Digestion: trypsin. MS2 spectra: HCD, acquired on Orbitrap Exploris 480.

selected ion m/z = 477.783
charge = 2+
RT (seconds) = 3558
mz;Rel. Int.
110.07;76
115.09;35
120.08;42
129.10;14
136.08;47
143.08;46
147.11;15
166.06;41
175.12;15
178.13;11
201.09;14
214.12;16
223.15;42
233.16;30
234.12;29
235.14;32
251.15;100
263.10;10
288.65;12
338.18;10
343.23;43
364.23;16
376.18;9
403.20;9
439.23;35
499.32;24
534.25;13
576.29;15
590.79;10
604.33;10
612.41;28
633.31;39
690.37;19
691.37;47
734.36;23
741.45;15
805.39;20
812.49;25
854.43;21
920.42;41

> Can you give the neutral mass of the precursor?
The value is 953.551 Da, the product of (m/z − 1.00728) and 2.

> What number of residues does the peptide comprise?
A total of 10 residues.

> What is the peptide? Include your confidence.
1. AAAEIGVPVK: 99%

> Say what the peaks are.
- 115.09: a2
- 129.10: y1-H2O
- 143.08: b2
- 147.11: y1
- 214.12: b3
- 343.23: y3
- 499.32: y5
- 612.41: y6
- 741.45: y7
- 812.49: y8
Likely also present: LHLFDATGHTYR (3+), giving y1 175.12, b2 251.15, y2 338.18, b3 364.23, y3 439.23, y4 576.29, y5 633.31, y6 734.36, y7 805.39, y8 920.42